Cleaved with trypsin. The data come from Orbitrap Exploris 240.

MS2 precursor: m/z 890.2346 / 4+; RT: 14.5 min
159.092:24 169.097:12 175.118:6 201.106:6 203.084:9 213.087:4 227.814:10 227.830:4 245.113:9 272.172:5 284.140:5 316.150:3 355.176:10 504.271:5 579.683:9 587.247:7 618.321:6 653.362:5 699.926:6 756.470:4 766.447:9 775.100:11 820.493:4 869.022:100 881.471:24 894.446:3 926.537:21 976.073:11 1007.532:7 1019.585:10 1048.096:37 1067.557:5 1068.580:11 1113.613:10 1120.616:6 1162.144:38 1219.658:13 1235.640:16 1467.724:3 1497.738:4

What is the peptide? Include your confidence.
APWPGKEQLIDPMGSVDPQLLASVAAVLTEIRR
Match probability: 99%

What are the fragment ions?
159.092 (imm W); 169.097 (b2); 175.118 (y1); 213.087 (internal-DP); 284.140 (internal-PW); 355.176 (b3); 504.271 (b9²⁺); 579.683 (y16³⁺); 587.247 (internal-PMGSVD); 618.321 (b11²⁺); 653.362 (internal-PGKEQL); 699.926 (y13²⁺); 756.470 (y14²⁺); 775.100 (y22³⁺); 820.493 (y15²⁺); 869.022 (y16²⁺); 894.446 (b8); 926.537 (y17²⁺); 976.073 (y18²⁺); 1007.532 (b9); 1019.585 (y19²⁺); 1048.096 (y20²⁺); 1068.580 (y30³⁺); 1113.613 (y21²⁺); 1120.616 (b10); 1162.144 (y22²⁺); 1219.658 (y23²⁺); 1235.640 (b11)